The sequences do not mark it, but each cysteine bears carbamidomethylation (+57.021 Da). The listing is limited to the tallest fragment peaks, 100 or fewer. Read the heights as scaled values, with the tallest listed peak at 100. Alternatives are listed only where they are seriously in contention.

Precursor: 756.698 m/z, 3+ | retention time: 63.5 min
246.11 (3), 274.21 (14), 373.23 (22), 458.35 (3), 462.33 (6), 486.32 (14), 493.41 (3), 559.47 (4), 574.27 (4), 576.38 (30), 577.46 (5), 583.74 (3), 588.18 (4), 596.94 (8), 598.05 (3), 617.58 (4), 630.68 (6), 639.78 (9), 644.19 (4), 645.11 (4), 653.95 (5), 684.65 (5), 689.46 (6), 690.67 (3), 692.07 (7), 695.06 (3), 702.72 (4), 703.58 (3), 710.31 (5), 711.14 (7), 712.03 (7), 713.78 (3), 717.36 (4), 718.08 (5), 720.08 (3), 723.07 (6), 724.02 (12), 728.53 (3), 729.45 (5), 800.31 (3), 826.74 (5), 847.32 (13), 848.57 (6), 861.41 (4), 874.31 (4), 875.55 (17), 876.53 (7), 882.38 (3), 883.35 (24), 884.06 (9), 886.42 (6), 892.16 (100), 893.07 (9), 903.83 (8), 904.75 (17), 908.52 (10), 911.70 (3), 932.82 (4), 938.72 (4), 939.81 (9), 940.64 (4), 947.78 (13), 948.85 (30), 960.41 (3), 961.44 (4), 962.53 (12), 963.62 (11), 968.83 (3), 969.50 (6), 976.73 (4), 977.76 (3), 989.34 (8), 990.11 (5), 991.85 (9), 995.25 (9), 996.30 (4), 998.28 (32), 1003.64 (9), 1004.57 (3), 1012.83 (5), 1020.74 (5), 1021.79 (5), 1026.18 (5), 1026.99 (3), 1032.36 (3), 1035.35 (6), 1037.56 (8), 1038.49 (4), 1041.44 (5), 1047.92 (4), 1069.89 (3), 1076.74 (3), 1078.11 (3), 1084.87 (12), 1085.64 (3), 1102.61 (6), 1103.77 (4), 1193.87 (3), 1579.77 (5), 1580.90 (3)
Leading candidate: SWVLPSSESEYQEGINSLSR
Est. probability: 99%
Alternatives: none
Chemical formula: C98H150N26O36
Calculated mass: 2267.0706 Da
Matched intensity: 47%
Observed mass: 2267.072 Da
Order not fixed by the main ion series: S1-W2, P5-E8, S9-E10, E13-G14, L18-R20
Peak assignments: 274.21 -> b2+ | 373.23 -> b3+ | 462.33 -> y4+ | 486.32 -> b4+ | 576.38 -> y5+ | 577.46 -> y5+ isotope | 639.78 -> y11-NH3++ or y11-H2O++ | 689.46 -> y6+ | 692.07 -> y12++ | 728.53 -> y7-H2O+ | 847.32 -> b15++ | 875.55 -> y8+ | 876.53 -> y8+ isotope | 886.42 -> b8+ | 892.16 -> y16++ | 947.78 -> b17++ | 948.85 -> y17++ | 995.25 -> b18-H2O++ | 998.28 -> y18++ | 1003.64 -> y9+ | 1004.57 -> y9+ isotope | 1102.61 -> b10+ | 1103.77 -> b10+ isotope | 1579.77 -> b14+ | 1580.90 -> b14+ isotope

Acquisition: Protease for the digest: trypsin. Fragment tolerance: 0.5 m/z.